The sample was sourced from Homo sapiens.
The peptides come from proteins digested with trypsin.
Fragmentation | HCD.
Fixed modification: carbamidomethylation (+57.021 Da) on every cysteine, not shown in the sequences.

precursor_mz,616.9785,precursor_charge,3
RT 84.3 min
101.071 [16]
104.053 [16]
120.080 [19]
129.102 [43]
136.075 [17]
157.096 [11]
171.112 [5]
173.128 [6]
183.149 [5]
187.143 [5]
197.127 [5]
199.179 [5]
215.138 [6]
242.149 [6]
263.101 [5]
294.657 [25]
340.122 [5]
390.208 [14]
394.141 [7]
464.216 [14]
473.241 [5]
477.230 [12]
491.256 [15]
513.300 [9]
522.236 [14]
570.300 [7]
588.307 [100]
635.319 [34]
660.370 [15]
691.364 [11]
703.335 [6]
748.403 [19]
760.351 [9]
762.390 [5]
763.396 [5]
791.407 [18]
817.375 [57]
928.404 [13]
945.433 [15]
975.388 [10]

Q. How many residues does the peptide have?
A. 17 residues long.

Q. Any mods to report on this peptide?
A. Yes. Modification(s): carbamylation on the N-terminus.

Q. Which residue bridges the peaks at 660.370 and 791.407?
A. The separation is 131.037, consistent with methionine (M) at residue mass 131.040.

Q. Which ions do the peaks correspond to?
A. 390.208: y4, 491.256: y5 +T, 588.307: y6 +P, 294.657: y6++, 703.335: y7 +D, 760.351: y8 +G, 817.375: y9 +G, 945.433: y10 +Q, 157.096: b1 +[Carbamyl]-I, 513.300: b4 +IKD, 660.370: b5 +F, 791.407: b6 +M, 473.241: y5-H2O, 570.300: y6-H2O, 928.404: y10-NH3, 464.216: y10-H2O++, 129.102: a1, 242.149: internal IQ, 263.101: internal DF, 394.141: internal DFM, 522.236: internal KDFM, 101.071: imm Q, 104.053: imm M, 120.080: imm F

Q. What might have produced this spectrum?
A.
#1 [Carbamyl]-IIKDFMIQGGDPTGTGR (secure)

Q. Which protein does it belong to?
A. Peptidyl-prolyl cis-trans isomerase-like 1 (PPIL1, Q9Y3C6), residues 56 to 72.

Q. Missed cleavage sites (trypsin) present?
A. Missed cleavage count: 1; located after K3.

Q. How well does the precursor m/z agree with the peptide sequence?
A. The mass error is -3.4 ppm, as the calculated m/z is 616.9806.

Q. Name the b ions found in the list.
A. b1, b4, b5 and b6.